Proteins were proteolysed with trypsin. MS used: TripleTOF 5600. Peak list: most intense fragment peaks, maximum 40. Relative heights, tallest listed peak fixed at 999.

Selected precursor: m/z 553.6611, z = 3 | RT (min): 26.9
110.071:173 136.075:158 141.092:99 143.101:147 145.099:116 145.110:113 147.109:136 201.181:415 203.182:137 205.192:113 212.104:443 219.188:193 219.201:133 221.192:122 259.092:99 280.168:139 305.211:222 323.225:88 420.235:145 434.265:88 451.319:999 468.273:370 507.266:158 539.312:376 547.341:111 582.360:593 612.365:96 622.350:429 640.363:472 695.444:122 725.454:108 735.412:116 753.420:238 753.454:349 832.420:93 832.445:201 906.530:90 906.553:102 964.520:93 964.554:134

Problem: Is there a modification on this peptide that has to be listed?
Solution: Yes. On the peptide: an iTRAQ 8-plex tag on the N-terminus and an iTRAQ 8-plex tag on K9.

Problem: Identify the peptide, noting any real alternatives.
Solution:
  [iTRAQ8plex]-YATLPNIMK[iTRAQ8plex] (very high, 99%)

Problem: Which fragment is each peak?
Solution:
y1: 451.319
y2: 582.360
y3: 695.444
y5: 906.530
b1: 468.273
b2: 539.312
b3: 640.363
b4: 753.454
b6: 964.554
b3-H2O: 622.350
a3: 612.365
a4: 725.454
internal PN: 212.104
imm(Y): 136.075
whole tag: 305.211